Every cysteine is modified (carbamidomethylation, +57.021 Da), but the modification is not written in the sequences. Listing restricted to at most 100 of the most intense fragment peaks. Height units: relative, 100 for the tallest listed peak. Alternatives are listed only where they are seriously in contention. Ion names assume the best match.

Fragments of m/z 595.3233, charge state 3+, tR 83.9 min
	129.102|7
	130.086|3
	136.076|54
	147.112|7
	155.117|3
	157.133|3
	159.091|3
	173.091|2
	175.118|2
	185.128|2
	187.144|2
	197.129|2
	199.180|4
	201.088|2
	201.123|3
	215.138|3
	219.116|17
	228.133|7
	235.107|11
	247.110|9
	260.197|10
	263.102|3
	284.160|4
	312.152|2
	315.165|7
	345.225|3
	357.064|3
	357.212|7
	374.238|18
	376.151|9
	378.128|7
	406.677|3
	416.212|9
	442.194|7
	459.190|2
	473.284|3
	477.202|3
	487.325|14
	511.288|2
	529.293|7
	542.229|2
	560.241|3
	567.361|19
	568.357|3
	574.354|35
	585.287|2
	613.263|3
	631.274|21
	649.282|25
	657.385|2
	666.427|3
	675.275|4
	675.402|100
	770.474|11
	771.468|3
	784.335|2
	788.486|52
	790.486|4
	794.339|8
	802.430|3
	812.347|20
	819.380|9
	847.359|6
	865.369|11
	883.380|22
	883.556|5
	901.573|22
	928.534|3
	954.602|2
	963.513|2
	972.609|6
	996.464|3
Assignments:
y1-H2O 129.102
y1-NH3 130.086
immonium Y 136.076
y1 147.112
int. AL-CO 157.133
int. TA 173.091
int. AL 185.128
int. LT-CO 187.144
int. LT-H2O 197.129
int. SL 201.123
int. LT 215.138
a2 219.116
int. LN 228.133
int. AY 235.107
b2 247.110
y2 260.197
int. SLN 315.165
y3-NH3 357.212
y3 374.238
b3 376.151
int. TSLN 416.212
b4-H2O 459.190
b4 477.202
y4 487.325
b5-H2O 560.241
y5 574.354
b6-CH4SO 585.287
b6-H2O 631.274
b6 649.282
y6-H2O 657.385
y6 675.402
y7-H2O 770.474
y7-NH3 771.468
y7 788.486
b7-H2O 794.339
b7 812.347
b8-H2O 865.369
b8 883.380
y8-H2O 883.556
y8 901.573
y9-H2O 954.602
y9 972.609
b9 996.464
Peptide call: M(ox)VETTAYALLTSLNLK, very high
Molecular formula: C79H134N18O26S
Cleavages seen: 13 of 15
Protein: Complement C5 (C5, P01031)
Species: Homo sapiens
Order not fixed by the main ion series: M1-V2, T5-A6

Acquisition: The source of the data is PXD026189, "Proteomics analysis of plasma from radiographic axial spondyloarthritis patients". The sample originates from Homo sapiens. Plasma depleted of six abundant proteins (Hu6 affinity cartridge), short SDS-PAGE migration, single band excised, trypsin digestion, label-free LC-MS/MS on Q Exactive HF. Sample details: material: depleted plasma; treatment: adalimumab; clinical group: axial spondyloarthritis, non-responder. Digested with trypsin. The experiment used Q Exactive HF as its mass spectrometer.